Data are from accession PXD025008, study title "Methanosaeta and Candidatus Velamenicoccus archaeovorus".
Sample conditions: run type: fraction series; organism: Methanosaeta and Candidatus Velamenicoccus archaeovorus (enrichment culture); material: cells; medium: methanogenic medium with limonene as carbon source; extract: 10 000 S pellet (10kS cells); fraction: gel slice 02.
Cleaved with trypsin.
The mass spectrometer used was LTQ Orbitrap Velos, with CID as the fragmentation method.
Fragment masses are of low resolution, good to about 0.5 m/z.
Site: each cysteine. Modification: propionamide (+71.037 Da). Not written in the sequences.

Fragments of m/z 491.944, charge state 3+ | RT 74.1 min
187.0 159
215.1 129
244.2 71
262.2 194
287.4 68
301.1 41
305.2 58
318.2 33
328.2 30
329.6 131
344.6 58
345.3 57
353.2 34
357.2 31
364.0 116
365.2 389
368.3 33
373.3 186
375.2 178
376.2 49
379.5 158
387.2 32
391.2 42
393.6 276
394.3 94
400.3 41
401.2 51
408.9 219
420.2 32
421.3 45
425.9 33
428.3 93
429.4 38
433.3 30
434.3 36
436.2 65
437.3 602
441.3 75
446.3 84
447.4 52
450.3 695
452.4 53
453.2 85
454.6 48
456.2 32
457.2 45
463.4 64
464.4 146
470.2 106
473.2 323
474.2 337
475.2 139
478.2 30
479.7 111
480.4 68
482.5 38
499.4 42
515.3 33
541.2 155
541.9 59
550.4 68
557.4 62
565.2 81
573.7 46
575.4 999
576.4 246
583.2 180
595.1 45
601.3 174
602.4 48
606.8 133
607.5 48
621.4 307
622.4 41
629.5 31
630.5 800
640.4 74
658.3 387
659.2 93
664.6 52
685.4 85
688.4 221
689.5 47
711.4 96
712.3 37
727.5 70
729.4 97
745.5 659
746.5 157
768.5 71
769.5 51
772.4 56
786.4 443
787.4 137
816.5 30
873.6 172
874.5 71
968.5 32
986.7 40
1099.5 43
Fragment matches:
262.2  y2 +DK
375.2  y3 +I
575.4  y5 +SL
688.4  y6 +L
745.5  y7 +G
373.3  y7^2+
816.5  y8 +A
408.9  y8^2+
873.6  y9 +G
437.3  y9^2+
986.7  y10 +I
630.5  y13^2+ +ADS
215.1  b2 +TI
401.2  b4 +AD
601.3  b6 +SI
658.3  b7 +G
729.4  b8 +A
365.2  b8^2+
786.4  b9 +G
393.6  b9^2+
450.3  b10^2+ +L
1099.5  b12 +SL
606.8  b13^2+ +I
244.2  y2-H2O
357.2  y3-H2O
428.3  y9-H2O^2+
621.4  y13-H2O^2+
583.2  b6-H2O
640.4  b7-H2O
711.4  b8-H2O
470.2  b5-H2O or y4-H2O
376.2  y3 M+1
576.4  y5 M+1
602.4  b6 M+1
659.2  b7 M+1
689.5  y6 M+1
712.3  b8-H2O M+1
746.5  y7 M+1
787.4  b9 M+1
874.5  y9 M+1
ID: TIADSIGAGLSLIDK
Conf.: 0.99
Elemental formula: C64H112N16O23
Cleavages seen: 10 of 14
Measured neutral mass: 1472.810 Da
Stretches of unproven order: T1-I2, A3-D4, S11-L12, D14-K15